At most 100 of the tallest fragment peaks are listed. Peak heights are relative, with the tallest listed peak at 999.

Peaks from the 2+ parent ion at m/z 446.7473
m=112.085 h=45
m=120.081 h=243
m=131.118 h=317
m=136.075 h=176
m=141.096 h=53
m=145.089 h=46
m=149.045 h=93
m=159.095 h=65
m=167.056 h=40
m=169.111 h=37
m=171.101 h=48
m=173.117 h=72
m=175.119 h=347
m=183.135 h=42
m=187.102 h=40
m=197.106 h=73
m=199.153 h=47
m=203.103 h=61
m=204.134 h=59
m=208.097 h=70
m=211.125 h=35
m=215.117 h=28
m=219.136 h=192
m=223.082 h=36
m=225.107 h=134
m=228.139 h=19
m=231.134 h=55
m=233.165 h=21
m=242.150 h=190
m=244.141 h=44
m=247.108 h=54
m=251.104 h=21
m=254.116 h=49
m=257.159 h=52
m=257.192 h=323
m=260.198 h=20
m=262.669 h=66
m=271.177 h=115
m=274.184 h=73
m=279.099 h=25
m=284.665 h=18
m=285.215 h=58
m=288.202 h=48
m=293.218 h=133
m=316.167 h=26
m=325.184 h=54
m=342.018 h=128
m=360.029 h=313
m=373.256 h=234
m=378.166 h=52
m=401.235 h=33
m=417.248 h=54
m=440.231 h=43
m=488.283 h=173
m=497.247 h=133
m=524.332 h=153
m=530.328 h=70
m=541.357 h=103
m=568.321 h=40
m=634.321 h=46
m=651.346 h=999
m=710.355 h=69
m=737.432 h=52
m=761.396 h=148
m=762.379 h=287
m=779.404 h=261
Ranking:
- LQYDVVR - 0.99
Modified residues: none
Molecular formula: C40H65N11O12
Monoisotopic mass: 891.4814 Da
Precursor mass error: -1.5 ppm
Backbone bonds with an ion: 6 of 6
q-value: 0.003
Matched peaks:
y5	651.346
y1	175.119
y6-NH3	762.379
y6	779.404
y3	373.256
b2	242.150
imm. Y	136.075
y4	488.283
y6-H2O	761.396
y2	274.184
int. YDV	378.166
y2-NH3	257.159
y5-NH3	634.321
int. YD	279.099
int. YD-CO	251.104

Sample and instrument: Enzyme: trypsin.